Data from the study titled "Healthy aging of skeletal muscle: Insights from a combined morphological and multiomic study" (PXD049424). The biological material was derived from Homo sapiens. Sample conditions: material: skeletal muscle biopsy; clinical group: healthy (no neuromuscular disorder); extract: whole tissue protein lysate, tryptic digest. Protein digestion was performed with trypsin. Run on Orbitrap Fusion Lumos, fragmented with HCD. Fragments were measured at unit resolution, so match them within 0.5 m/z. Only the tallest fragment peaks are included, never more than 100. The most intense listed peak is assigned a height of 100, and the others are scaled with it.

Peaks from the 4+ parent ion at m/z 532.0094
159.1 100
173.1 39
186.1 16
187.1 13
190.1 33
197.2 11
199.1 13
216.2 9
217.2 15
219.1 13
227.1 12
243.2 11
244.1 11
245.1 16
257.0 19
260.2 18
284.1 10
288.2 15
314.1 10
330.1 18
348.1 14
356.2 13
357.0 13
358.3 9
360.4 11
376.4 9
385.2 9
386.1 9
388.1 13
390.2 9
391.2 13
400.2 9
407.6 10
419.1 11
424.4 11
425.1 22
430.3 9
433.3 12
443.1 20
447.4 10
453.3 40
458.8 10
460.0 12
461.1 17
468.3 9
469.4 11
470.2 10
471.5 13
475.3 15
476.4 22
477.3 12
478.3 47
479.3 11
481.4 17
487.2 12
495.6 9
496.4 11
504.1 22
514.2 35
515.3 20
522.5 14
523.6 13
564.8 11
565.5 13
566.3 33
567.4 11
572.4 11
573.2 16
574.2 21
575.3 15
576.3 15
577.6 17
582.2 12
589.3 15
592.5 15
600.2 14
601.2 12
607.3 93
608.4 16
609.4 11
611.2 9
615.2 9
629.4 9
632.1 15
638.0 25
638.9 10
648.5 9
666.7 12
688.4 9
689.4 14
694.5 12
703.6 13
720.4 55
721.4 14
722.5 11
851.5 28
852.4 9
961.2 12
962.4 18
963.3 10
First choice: AGKPVIC(+305.07)ATQMLESMIK (prob. 90%)
Mods: glutathionylation on C7 | Explained intensity: 29% | Bonds covered: 8 of 16 | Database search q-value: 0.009 | Protein: Pyruvate kinase PKM (PKM, P14618) | Position in protein: 320-336 | Residues the ladder does not order: A1-V5, C7-Q10, I16-K17
Annotation: 243.2 = y2-NH3, 260.2 = y2, 391.2 = y3, 453.3 = b5, 478.3 = y4, 479.3 = y4 M+1, 514.2 = b8-H2O 2+, 566.3 = b6, 567.4 = b6 M+1, 589.3 = y5-H2O, 607.3 = y5, 608.4 = y5 M+1, 638.0 = b10 2+, 703.6 = b11 2+, 720.4 = y6, 721.4 = y6 M+1, 851.5 = y7, 852.4 = y7 M+1